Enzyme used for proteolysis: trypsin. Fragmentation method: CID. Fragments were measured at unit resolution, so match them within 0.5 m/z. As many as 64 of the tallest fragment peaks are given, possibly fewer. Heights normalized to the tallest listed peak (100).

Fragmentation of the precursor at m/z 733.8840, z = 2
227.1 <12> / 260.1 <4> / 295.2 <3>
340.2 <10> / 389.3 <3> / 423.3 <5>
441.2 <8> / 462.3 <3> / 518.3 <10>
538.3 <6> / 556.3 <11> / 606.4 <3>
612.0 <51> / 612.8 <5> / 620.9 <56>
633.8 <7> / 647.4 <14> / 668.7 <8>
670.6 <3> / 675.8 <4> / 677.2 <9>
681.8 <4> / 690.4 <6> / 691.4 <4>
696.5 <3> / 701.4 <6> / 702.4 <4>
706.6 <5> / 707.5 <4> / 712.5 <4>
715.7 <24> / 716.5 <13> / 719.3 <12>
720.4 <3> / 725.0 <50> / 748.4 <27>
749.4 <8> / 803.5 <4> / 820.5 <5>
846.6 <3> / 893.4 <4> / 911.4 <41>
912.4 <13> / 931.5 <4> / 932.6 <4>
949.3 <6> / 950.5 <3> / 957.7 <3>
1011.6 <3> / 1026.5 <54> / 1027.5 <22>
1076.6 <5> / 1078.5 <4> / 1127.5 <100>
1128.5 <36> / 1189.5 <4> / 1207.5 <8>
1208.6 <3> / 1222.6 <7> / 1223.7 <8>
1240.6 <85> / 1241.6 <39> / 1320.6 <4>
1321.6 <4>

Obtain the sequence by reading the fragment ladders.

At charge 2+, a precursor m/z of 733.8840 gives a neutral mass of 1465.753 Da.

Stepping through the y ions from the C-terminus, beginning from water plus a proton (19.018):
y2 260.1: +241.1 = a gap that could be K/Q + L/I
y3 389.3: +129.2 = E
y4 518.3: +129.0 = E
y5 647.4: +129.1 = E
y6 748.4: +101.0 = T
y7 911.4: +163.0 = Y
y8 1026.5: +115.1 = D
y9 1127.5: +101.0 = T
y10 1240.6: +113.1 = L/I
Intact peptide (MH+) less the final y ion: 226.2 = a gap that could be E + P, or L/I + L/I

b series, read from the N-terminus, beginning at a proton (1.007):
b2 227.1: +226.1 = a gap that could be E + P, or L/I + L/I
b3 340.2: +113.1 = L/I
b4 441.2: +101.0 = T
b5 556.3: +115.1 = D
b6 719.3: +163.0 = Y
b7 820.5: +101.2 = T
b9 1078.5: +258.0 = a mass that would fit E + E
b10 1207.5: +129.0 = E
b11 1320.6: +113.1 = L/I
Remaining mass between the last b ion and MH+ - H2O: 128.2 = K/Q

So far the sequence reads (226.1 Da)LTDYTEEEL(K/Q), with masses in place of the unread parts. I and L are not distinguished.

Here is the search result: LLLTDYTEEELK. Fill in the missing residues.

LL accounts for the 226.1 gap (calc. 226.168).
Its calculated mass is 1465.755 Da, and the precursor gives 1465.753.

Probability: 0.99
Identified fragments:
  260.1 y2
  389.3 y3
  518.3 y4
  647.4 y5
  748.4 y6
  911.4 y7
  1026.5 y8
  1127.5 y9
  1240.6 y10
  620.9 y10++
  677.2 y11++
  227.1 b2
  340.2 b3
  441.2 b4
  556.3 b5
  719.3 b6
  820.5 b7
  1078.5 b9
  1207.5 b10
  1320.6 b11
  893.4 y7-H2O
  1222.6 y10-H2O
  612.0 y10-H2O++
  423.3 b4-H2O
  538.3 b5-H2O
  701.4 b6-H2O
  931.5 b8-H2O
  1189.5 b10-H2O
  725.0 p-H2O++
  720.4 b6 isotope
  749.4 y6 isotope
  912.4 y7 isotope
  1027.5 y8 isotope
  1128.5 y9 isotope
  1208.6 b10 isotope
  1241.6 y10 isotope
  1321.6 b11 isotope